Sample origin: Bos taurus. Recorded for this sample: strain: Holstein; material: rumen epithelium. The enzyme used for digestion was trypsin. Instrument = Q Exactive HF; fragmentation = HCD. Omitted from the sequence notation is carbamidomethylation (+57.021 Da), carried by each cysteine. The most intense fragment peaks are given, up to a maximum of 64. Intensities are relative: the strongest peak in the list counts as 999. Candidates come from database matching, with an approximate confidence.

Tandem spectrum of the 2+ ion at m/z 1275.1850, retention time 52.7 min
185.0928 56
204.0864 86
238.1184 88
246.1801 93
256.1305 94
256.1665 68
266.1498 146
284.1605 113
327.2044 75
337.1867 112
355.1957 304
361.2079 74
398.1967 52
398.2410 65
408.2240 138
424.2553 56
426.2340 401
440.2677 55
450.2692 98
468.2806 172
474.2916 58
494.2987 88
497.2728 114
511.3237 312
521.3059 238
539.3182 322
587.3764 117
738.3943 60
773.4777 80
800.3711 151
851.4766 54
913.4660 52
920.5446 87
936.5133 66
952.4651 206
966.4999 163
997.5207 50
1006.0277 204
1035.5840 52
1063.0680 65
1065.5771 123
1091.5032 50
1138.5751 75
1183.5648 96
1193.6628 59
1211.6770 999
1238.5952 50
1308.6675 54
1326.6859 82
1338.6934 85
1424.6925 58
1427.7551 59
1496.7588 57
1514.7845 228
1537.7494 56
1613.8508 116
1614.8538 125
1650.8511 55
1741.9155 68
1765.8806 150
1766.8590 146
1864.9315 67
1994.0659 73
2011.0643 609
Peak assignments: 185.09: int PS, 238.12: b3-H2O, 246.18: y2, 256.13: b3, 266.15: int PSV-H2O, 284.16: int PSV, 327.20: a4, 337.19: b4-H2O, 355.20: b4, 361.21: y3, 398.24: a5, 408.22: b5-H2O, 426.23: b5, 468.28: int PSVAL, 474.29: y4, 497.27: int PTAQV, 511.32: a6, 521.31: b6-H2O, 539.32: b6, 587.38: y5, 773.48: y7, 920.54: y8, 936.51: b10, 997.52: y19-NH3^2, 1006.03: y19^2, 1035.58: b11, 1193.66: y11-H2O, 1211.68: y11, 1338.69: b14, 1427.76: y13, 1514.78: y14, 1613.85: y15, 1614.85: y15 M+1, 1741.92: y16, 2011.06: y19
Proposed peptide: APSVALPTAQVSTDPGHFSVLLDVK
Estimated probability: 99%
Mods: none | Molecular formula: C115H185N29O36 | Calculated monoisotopic mass: 2548.3537 Da | Precursor error: +0.7 ppm | Explained intensity: 71% | Cleavages seen: 15 of 24 | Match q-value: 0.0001 | Protein: Heat shock protein beta-6 (HSPB6, Q148F8) | Protein positions: 57-81 | Observed mass: 2548.355 Da | Residues whose order the peaks leave open: A1-S3, P7-A9, T13-D14, P15-H17, S19-V20, V24-K25